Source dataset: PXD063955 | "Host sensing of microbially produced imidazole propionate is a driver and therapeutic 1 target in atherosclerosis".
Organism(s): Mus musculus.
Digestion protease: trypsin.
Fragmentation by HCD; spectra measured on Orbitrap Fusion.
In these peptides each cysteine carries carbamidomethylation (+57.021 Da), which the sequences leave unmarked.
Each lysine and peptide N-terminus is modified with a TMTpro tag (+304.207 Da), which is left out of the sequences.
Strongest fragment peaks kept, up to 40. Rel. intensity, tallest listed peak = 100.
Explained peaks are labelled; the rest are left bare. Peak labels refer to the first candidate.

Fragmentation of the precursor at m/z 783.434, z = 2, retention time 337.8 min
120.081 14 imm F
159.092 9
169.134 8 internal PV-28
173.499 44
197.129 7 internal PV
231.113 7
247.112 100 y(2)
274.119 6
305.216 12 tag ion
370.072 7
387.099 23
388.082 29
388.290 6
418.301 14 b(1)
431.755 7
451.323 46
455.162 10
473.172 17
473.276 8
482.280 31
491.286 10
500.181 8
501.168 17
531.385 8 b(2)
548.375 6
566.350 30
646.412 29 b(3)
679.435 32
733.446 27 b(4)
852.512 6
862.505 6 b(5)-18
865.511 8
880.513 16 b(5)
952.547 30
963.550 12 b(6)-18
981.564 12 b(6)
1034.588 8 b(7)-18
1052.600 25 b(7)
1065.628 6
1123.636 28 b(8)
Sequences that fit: {"ILDSFTAAPVPM": "99%"}
Mods: only the fixed ones | Monoisotopic mass: 1564.8496 Da | Explained intensity: 45% | Taxon: Mus musculus | Neutral mass: 1564.853 Da | Order not fixed by the main ion series: P9-V10, P11-M12